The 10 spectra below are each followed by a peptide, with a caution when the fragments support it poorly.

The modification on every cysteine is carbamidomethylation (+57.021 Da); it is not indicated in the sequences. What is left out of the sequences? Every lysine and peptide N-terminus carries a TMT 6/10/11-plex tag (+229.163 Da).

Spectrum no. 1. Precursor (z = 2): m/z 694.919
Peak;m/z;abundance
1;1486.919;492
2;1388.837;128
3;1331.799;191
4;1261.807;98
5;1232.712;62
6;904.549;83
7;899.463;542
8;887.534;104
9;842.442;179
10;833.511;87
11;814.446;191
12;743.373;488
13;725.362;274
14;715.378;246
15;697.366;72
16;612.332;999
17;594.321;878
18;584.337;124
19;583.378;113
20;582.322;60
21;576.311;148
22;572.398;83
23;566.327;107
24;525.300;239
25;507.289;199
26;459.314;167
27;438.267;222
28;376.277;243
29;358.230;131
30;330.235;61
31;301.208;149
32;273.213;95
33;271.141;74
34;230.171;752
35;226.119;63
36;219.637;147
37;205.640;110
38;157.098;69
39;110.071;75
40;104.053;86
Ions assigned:
- y1, 376.28
- b1, 358.23
- a1, 330.24
- p, 1388.84
- tag ion, 230.17
Assignment: QWLQEVK (75%) / QWAGLVEK (15%)

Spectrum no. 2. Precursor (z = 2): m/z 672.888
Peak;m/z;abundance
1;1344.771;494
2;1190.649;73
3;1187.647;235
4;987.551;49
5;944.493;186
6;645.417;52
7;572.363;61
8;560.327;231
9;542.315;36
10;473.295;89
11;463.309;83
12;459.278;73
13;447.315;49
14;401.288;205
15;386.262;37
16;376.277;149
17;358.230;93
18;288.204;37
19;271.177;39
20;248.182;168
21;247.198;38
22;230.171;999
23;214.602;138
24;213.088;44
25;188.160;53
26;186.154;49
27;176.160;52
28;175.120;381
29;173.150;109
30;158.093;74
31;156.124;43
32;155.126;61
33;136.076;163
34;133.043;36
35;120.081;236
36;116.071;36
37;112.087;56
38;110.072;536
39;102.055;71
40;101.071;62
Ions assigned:
- y1, 175.12
- y2, 288.20
- y3, 401.29
- y8, 987.55
- b1, 358.23
- b2, 459.28
- b3, 572.36
- b6, 944.49
- y1-NH3, 158.09
- y2-NH3, 271.18
- p, 1344.77
- immonium Q, 101.07
- immonium E, 102.06
- immonium R-NH3, 112.09
- tag ion, 230.17
Assignment: QTLQEDLLR (99%)
Matched intensity: 51% | Source protein: DNA mismatch repair protein Msh2 (MSH2, P43246)

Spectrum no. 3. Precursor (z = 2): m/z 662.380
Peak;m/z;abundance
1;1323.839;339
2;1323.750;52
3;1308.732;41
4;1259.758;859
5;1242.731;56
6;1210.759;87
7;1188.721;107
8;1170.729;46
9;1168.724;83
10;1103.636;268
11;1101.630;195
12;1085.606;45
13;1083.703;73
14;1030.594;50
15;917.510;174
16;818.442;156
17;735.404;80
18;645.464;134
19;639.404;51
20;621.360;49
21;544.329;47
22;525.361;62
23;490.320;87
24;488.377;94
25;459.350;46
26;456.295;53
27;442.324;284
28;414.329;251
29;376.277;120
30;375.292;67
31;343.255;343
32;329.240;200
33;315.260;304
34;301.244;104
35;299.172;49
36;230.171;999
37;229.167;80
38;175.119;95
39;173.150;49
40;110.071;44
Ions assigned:
- y1, 376.28
- y2, 490.32
- y3, 621.36
- y4, 735.40
- b1, 343.26
- b2, 442.32
- y5-CH4SO, 818.44
- y6-CH4SO, 917.51
- b3-CH4SO, 525.36
- b4-CH4SO, 639.40
- a1, 315.26
- a2, 414.33
- p, 1323.75
- tag ion, 230.17
Assignment: IVM(+15.99)NMNK (99%)
Matched intensity: 48% | Source protein: Very-long-chain 3-oxoacyl-CoA reductase (HSD17B12, Q53GQ0)

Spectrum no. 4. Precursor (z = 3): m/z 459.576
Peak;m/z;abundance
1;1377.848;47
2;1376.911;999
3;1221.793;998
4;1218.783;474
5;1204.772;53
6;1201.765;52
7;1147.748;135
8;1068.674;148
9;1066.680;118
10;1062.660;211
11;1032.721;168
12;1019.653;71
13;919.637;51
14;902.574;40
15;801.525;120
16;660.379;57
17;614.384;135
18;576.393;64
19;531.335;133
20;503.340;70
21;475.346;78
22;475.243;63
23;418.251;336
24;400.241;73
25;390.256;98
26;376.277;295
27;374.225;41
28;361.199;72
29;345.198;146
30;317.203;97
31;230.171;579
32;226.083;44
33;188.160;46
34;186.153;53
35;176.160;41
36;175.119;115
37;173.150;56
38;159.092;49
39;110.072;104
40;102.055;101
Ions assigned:
- y1, 175.12
- y2, 361.20
- y3, 475.24
- b1, 317.20
- b2, 418.25
- b3, 531.34
- b4, 660.38
- b2-H2O, 400.24
- a2, 390.26
- a3, 503.34
- immonium E, 102.06
- immonium W, 159.09
- tag ion, 230.17
Assignment: STLENQNWR (99%)
Matched intensity: 28% | Source protein: Condensin complex subunit 2 (NCAPH, Q15003)

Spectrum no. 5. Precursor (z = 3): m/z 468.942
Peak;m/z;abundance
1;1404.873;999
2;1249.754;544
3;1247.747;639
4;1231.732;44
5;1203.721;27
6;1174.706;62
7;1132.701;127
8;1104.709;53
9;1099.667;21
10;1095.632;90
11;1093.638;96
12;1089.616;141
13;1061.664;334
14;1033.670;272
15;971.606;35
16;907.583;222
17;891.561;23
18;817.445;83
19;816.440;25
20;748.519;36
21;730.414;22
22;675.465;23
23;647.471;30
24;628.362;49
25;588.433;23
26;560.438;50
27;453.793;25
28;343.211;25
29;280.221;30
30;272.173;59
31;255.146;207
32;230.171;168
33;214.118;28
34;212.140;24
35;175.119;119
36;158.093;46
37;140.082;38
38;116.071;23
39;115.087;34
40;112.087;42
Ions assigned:
- y1, 175.12
- b6, 971.61
- b7, 1099.67
- y1-NH3, 158.09
- immonium R-NH3, 112.09
- tag ion, 230.17
Assignment: AGAKGQQMR (90%)
Matched intensity: 9% | Source protein: Probable rRNA-processing protein EBP2 (EBNA1BP2, Q99848)

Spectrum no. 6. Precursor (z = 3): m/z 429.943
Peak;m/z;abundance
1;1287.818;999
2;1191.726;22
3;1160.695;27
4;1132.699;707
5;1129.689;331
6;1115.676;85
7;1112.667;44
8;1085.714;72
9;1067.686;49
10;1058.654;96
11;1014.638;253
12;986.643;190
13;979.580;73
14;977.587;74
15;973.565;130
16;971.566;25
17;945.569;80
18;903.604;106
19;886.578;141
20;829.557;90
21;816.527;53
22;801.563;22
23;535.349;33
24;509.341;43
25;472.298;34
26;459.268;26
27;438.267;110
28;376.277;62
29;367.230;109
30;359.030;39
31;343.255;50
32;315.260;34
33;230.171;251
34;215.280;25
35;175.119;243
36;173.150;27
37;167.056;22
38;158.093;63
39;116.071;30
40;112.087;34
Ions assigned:
- y1, 175.12
- y4, 459.27
- y5, 816.53
- y6, 945.57
- b1, 343.26
- b2, 472.30
- b3, 829.56
- b4, 886.58
- b5, 1014.64
- y1-NH3, 158.09
- a1, 315.26
- a3, 801.56
- a5, 986.64
- p, 1287.82
- immonium R-NH3, 112.09
- tag ion, 230.17
Assignment: IEKGQVR (90%) / LEKGQVR (5%)
Matched intensity: 52%

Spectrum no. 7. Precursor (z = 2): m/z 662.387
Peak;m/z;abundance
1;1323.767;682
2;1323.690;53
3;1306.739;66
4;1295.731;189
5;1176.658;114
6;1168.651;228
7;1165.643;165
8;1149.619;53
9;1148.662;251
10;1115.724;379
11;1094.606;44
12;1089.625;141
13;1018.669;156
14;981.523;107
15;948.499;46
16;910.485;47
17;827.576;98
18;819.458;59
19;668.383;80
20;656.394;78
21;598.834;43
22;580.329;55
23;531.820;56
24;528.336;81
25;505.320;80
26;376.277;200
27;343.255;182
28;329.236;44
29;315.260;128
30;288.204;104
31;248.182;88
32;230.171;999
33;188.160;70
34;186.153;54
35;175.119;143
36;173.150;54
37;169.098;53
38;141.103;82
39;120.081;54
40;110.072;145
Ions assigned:
- y1, 376.28
- y2, 505.32
- y3, 668.38
- y5, 910.49
- y6, 981.52
- b1, 343.26
- b3, 528.34
- b4, 656.39
- b5, 819.46
- b6, 948.50
- a1, 315.26
- p, 1323.77
- tag ion, 230.17
Assignment: LANQYEK (99%)
Matched intensity: 48% | Source protein: Ankyrin repeat domain-containing protein SOWAHB (SOWAHB, A6NEL2)

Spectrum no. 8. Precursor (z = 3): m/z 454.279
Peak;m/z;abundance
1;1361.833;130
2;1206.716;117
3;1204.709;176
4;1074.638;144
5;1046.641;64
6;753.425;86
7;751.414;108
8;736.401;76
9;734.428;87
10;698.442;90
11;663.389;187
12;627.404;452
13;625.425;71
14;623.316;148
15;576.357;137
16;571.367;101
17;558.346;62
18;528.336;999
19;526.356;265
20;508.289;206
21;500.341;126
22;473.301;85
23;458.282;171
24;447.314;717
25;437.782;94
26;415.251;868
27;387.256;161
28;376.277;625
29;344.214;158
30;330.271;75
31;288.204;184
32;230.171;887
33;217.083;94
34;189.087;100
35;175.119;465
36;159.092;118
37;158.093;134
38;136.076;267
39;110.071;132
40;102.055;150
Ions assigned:
- y1, 376.28
- y2, 447.31
- y3, 576.36
- y4, 663.39
- y5, 734.43
- b1, 344.21
- b2, 415.25
- b3, 528.34
- b4, 627.40
- b5, 698.44
- y3-H2O, 558.35
- a2, 387.26
- a3, 500.34
- internal-SE-CO, 189.09
- internal-SE, 217.08
- immonium E, 102.06
- tag ion, 230.17
Assignment: NALVASEAK (99%)
Matched intensity: 63% | Source protein: ARF GTPase-activating protein GIT2 (GIT2, Q14161)

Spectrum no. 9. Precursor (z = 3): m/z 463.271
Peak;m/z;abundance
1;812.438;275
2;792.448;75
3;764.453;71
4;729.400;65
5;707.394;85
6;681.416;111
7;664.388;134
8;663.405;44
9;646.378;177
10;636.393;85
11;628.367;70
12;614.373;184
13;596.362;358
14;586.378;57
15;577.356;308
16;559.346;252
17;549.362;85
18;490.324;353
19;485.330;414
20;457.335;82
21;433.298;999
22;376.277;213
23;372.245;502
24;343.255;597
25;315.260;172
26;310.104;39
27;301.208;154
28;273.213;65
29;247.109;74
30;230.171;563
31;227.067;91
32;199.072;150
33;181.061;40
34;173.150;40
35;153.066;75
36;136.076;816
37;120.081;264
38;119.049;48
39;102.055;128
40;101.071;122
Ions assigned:
- y1, 376.28
- y2, 433.30
- y3, 596.36
- b1, 343.26
- b2, 490.32
- b3, 577.36
- b4, 664.39
- b5, 792.45
- y4-NH3, 707.39
- b3-H2O, 559.35
- b4-H2O, 646.38
- a1, 315.26
- a3, 549.36
- a4, 636.39
- a5, 764.45
- immonium Q, 101.07
- immonium F, 120.08
- immonium Y, 136.08
- tag ion, 230.17
Assignment: LFSSQYGK (99%)
Matched intensity: 68%

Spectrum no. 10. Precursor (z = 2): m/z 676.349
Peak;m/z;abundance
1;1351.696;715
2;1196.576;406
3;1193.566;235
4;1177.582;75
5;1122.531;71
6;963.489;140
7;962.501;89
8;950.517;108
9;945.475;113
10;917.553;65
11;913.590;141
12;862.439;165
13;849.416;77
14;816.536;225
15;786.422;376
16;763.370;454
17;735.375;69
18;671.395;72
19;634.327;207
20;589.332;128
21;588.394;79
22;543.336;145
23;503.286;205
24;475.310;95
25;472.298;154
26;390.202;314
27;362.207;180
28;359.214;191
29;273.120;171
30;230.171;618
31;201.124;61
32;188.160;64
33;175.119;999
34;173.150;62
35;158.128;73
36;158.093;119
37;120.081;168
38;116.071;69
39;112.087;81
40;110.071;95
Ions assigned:
- y1, 175.12
- y5, 589.33
- y7, 849.42
- y8, 962.50
- b1, 390.20
- b2, 503.29
- b3, 634.33
- b4, 763.37
- b5, 862.44
- b6, 963.49
- b8, 1177.58
- y1-NH3, 158.09
- y2-NH3, 273.12
- b6-H2O, 945.48
- a1, 362.21
- a4, 735.38
- p, 1351.70
- internal-VT, 201.12
- immonium R-NH3, 112.09
- tag ion, 230.17
Assignment: CLMEVTVDR (99%)
Matched intensity: 63% | Source protein: E3 ubiquitin-protein ligase UBR5 (UBR5, O95071)

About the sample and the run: The sample originates from Homo sapiens. Digestion enzyme: trypsin. The instrument used was Q Exactive HF-X. Multiply charged fragments may be listed at their singly charged m/z, since the data were charge-deconvoluted.